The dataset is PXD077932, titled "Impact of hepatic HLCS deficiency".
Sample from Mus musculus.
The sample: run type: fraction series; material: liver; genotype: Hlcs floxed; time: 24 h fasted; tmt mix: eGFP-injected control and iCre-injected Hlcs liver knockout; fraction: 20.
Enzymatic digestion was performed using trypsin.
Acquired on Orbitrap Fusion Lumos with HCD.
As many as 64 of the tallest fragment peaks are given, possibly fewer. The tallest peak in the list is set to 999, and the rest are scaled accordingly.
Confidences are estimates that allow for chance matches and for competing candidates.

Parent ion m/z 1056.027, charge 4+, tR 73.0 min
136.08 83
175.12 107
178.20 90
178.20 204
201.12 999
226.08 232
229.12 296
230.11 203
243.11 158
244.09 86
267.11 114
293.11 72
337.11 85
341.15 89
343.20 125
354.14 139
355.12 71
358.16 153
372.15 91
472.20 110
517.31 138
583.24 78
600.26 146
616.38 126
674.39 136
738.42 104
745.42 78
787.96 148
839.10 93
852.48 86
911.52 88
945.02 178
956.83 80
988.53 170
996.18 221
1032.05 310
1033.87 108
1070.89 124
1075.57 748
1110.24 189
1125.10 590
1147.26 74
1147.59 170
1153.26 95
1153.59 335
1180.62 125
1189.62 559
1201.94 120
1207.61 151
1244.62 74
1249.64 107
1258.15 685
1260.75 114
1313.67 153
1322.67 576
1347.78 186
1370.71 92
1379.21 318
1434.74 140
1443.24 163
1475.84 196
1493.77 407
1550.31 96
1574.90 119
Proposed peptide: [+229.1629]-ENQYETQITQIEHEVSSSGQEVQSSAK[+229.1629]EVTQLR
Match probability: 90%
Modified residues: a TMT 6/10/11-plex tag on the N-terminus and a TMT 6/10/11-plex tag on K27
Elemental formula: C172[13C]8H292N48[15N]2O66
Theoretical neutral mass: 4220.1239 Da
Share of listed intensity explained: 82%
Backbone bonds with an ion: 24 of 32
Protein: Keratin, type I cytoskeletal 9 (KRT9, P35527)
Protein's organism: Homo sapiens
Precursor neutral mass: 4220.079 Da
Specificity: one end was not made by the enzyme
Residues the ladder does not order: E1-Q3, T6-Q7, G19-Q20, S25-K27, T30-L32
Labelled peaks: 175.12 [y1], 517.31 [y4], 616.38 [y5], 745.42 [y6], 1260.75 [y9], 1347.78 [y10], 674.39 [y10 2+], 1475.84 [y11], 738.42 [y11 2+], 1574.90 [y12], 787.96 [y12 2+], 852.48 [y13 2+], 945.02 [y15 2+], 988.53 [y16 2+], 1032.05 [y17 2+], 1075.57 [y18 2+], 1125.10 [y19 2+], 1189.62 [y20 2+], 1258.15 [y21 2+], 839.10 [y21 3+], 1322.67 [y22 2+], 1379.21 [y23 2+], 1443.24 [y24 2+], 1493.77 [y25 2+], 996.18 [y25 3+], 1550.31 [y26 2+], 1033.87 [y26 3+], 1110.24 [y28 3+], 1153.26 [y29 3+], 1207.61 [y30 3+], 1180.62 [y20-H2O 2+], 1249.64 [y21-NH3 2+], 1313.67 [y22-H2O 2+], 1370.71 [y23-NH3 2+], 1434.74 [y24-NH3 2+], 201.12 [internal VT], 229.12 [internal EV], 230.11 [internal TQ], 243.11 [internal NQ], 267.11 [internal EH], 293.11 [internal YE], 343.20 [internal TQI], 136.08 [imm(Y)], 1153.59 [y29 3+ 13C]